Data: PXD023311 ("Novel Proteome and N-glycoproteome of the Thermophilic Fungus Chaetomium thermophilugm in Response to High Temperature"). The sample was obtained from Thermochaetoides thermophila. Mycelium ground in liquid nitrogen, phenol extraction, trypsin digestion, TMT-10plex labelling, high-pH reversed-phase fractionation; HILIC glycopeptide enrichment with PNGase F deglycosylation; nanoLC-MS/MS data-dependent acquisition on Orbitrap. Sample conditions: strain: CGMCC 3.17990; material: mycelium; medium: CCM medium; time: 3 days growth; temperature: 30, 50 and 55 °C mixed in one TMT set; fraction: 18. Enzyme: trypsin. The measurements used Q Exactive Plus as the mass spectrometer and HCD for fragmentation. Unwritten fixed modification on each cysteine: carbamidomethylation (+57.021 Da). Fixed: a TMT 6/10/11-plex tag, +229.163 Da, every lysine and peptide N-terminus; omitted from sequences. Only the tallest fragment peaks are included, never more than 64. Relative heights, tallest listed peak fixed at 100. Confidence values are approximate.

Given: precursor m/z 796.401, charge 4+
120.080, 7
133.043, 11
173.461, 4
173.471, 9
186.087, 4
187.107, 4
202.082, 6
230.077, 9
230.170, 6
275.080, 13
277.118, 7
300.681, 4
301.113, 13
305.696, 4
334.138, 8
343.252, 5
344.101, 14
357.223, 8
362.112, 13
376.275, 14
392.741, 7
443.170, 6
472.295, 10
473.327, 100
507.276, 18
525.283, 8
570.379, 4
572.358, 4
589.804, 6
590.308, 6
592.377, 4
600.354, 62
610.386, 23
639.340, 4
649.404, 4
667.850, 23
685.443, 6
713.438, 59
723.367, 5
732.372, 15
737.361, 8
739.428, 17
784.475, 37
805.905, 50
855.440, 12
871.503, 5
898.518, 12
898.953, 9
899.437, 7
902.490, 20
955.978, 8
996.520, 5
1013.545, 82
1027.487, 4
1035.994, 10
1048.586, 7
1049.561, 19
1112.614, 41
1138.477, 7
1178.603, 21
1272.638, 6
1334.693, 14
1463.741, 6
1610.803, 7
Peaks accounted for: 376.275 -> y1 +K | 473.327 -> y2 +P | 610.386 -> y3 +H | 305.696 -> y3(2+) | 739.428 -> y4 +E | 902.490 -> y5 +Y | 1049.561 -> y6 +F | 525.283 -> y6(2+) | 1178.603 -> y7 +E | 589.804 -> y7(2+) | 639.340 -> y8(2+) +V | 1334.693 -> y9 +G | 667.850 -> y9(2+) | 1463.741 -> y10 +E | 732.372 -> y10(2+) | 1610.803 -> y11 +F | 805.905 -> y11(2+) | 855.440 -> y12(2+) +V | 898.953 -> y13(2+) +S | 955.978 -> y14(2+) +N | 1035.994 -> y15(2+) +C | 343.252 -> b1 +L | 472.295 -> b2 +E | 600.354 -> b3 +Q | 713.438 -> b4 +I | 784.475 -> b5 +A | 898.518 -> b6 +N | 1013.545 -> b7 +D | 1112.614 -> b8 +V | 1272.638 -> b9 +C | 592.377 -> y3-H2O | 723.367 -> y10-H2O(2+) | 1027.487 -> y15-NH3(2+) | 996.520 -> b7-NH3 | 572.358 -> a3 | 685.443 -> a4 | 186.087 -> int AN | 187.107 -> int SV | 202.082 -> int NS | 230.077 -> int ND | 275.080 -> int CN | 277.118 -> int FE | 301.113 -> int AND | 334.138 -> int FEG | 344.101 -> int CNS-H2O | 362.112 -> int CNS | 120.080 -> immonium F | 133.043 -> immonium C(cam) | 230.170 -> cleaved tag | 590.308 -> y7(2+) M+1
Peptide: LEQIANDVCNSVFEGVEFYEHPK
Certainty: firm
Not ruled out: none
Modifications: only the fixed ones
Chemical formula: C137[13C]8H218N32[15N]2O44S
Monoisotopic mass: 3181.5796 Da
Explained intensity: 90%
Bond coverage: 22 of 22
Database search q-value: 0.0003
From protein: Putative dynein light chain protein (CTHT_0045940, G0S9H8)
Protein positions: 14-36
Species: Chaetomium thermophilum